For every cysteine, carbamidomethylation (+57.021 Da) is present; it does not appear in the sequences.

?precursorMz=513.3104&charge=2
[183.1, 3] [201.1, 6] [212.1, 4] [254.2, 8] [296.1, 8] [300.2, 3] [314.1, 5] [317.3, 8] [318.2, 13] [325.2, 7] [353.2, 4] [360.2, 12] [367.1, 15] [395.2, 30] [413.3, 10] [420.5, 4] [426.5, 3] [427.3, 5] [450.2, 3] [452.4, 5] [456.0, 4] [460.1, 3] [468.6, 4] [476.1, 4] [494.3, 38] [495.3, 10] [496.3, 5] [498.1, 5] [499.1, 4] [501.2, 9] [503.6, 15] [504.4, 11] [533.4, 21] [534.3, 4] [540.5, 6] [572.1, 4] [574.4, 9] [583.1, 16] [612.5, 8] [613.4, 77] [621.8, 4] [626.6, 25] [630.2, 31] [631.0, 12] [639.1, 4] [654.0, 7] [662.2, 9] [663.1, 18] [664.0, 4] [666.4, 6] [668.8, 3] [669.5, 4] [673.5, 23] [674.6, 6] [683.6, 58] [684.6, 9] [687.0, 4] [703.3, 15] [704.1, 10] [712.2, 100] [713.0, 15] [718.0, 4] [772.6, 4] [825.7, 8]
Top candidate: EAIVVPVYK(+8.01)
Match confidence: 98%
Mods: a heavy SILAC label on K9
Molecular formula: C43[13C]6H80N8[15N]2O13
Calculated mass: 1024.6048 Da
Cleavages seen: 4 of 8
Species: Staphylococcus aureus
Residues whose order the peaks leave open: E1-A2, V5-V7, Y8-K9
Interpreted peaks:
[183.1, 3][b(2)-H2O] [201.1, 6][b(2)] [212.1, 4][?] [254.2, 8][?] [296.1, 8][b(3)-H2O] [300.2, 3][y(2)-H2O] [314.1, 5][b(3)] [317.3, 8][?] [318.2, 13][y(2)] [325.2, 7][?] [353.2, 4][?] [360.2, 12][?] [367.1, 15][?] [395.2, 30][b(4)-H2O] [413.3, 10][b(4)] [420.5, 4][?] [426.5, 3][?] [427.3, 5][?] [450.2, 3][?] [452.4, 5][?] [456.0, 4][?] [460.1, 3][?] [468.6, 4][?] [476.1, 4][?] [494.3, 38][b(5)-H2O] [495.3, 10][b(5)-H2O isotope] [496.3, 5][?] [498.1, 5][?] [499.1, 4][?] [501.2, 9][?] [503.6, 15][?] [504.4, 11][?] [533.4, 21][?] [534.3, 4][?] [540.5, 6][?] [572.1, 4][?] [574.4, 9][?] [583.1, 16][?] [612.5, 8][?] [613.4, 77][y(5)] [621.8, 4][?] [626.6, 25][?] [630.2, 31][?] [631.0, 12][?] [639.1, 4][?] [654.0, 7][?] [662.2, 9][?] [663.1, 18][?] [664.0, 4][?] [666.4, 6][?] [668.8, 3][?] [669.5, 4][?] [673.5, 23][?] [674.6, 6][?] [683.6, 58][?] [684.6, 9][?] [687.0, 4][?] [703.3, 15][?] [704.1, 10][?] [712.2, 100][y(6)] [713.0, 15][y(6) isotope] [718.0, 4][?] [772.6, 4][?] [825.7, 8][y(7)]

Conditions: The sample analysed here came from Staphylococcus aureus subsp. aureus str. Newman. Cleavage enzyme: trypsin. Frag. method: CID. Expect fragment mass errors of up to 0.5 m/z.